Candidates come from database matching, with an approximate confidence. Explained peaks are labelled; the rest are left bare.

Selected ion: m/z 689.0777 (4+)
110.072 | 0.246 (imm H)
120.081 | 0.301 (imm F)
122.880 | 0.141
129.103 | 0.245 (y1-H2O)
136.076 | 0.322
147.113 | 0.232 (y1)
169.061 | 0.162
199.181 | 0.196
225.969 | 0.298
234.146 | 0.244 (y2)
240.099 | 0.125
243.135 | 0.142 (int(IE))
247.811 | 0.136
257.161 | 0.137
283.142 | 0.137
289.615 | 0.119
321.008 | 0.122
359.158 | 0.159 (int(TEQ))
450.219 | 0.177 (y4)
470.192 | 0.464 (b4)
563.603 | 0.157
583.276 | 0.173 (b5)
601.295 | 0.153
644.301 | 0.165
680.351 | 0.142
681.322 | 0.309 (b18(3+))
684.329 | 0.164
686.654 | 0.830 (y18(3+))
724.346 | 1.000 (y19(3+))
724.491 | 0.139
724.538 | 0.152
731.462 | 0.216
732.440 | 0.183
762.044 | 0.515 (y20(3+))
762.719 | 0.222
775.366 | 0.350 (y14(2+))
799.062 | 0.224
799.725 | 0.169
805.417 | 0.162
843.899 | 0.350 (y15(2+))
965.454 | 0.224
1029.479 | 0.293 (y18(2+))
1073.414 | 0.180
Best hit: [Gln->pyro-Glu]-QTEQLIEEIHGLTDDAHKFDSESK
P(correct): 0.90
Elemental formula: C118H181N31O45
Calculated mass: 2752.2828 Da
Intensity explained: 57%
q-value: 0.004
Source protein: Uncharacterized protein (LOC118299030, A0A8D3DIM4)
Organism: Scophthalmus maximus
Stretches of unproven order: Q1-Q4, E7-I9, G11-K18, F19-D20, S21-E22

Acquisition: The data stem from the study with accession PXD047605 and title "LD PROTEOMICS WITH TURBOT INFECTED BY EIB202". In terms of species, the sample is from Scophthalmus maximus. Conditions of this sample: material: liver lipid droplets; time: 48 hours post-injection; treatment: PBS injection (control). Protease used: trypsin. Data were collected with HCD fragmentation on Q Exactive HF.